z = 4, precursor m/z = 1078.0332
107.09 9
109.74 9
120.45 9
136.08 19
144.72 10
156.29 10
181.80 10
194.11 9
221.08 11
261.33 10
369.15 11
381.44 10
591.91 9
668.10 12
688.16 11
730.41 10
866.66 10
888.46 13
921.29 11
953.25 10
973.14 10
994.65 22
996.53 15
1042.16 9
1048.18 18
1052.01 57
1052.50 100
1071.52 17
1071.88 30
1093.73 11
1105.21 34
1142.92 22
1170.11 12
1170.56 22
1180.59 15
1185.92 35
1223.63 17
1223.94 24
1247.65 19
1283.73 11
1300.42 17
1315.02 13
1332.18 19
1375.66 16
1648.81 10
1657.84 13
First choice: FGYSDALELTADYLSPLIHVPPGC(+57.02)STELN(+0.98)HLGYQFVQR (very weak, 15%) / FGYSDALELTADYLSPLIHVPPGC(+57.02)STELNHLGYQ(+0.98)FVQR (very weak, 15%) / FGYSDALELTADYLSPLIHVPPGC(+57.02)STELNHLGYQFVQ(+0.98)R (very weak, 15%) / FGYSDALELTADYLSPLIHVPPGC(+57.02)STELNHLGYQFVQR isolated at M+1 (very weak, 10%)
Observed mass: 4308.104 Da
Annotation for the first candidate: 136.08 is Y immonium | 888.46 is y23+++ | 1052.50 is y18++ | 1071.52 is y28+++ | 1105.21 is y29+++ | 1142.92 is y30+++ | 1170.56 is y20++ | 1185.92 is y31+++ | 1223.63 is y32+++ | 1332.18 is y23++ | 1648.81 is y29-NH3++

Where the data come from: The material is from Homo sapiens. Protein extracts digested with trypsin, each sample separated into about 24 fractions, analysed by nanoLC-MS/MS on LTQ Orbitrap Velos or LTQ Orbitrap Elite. Digestion protease: trypsin. The fragments were produced by HCD.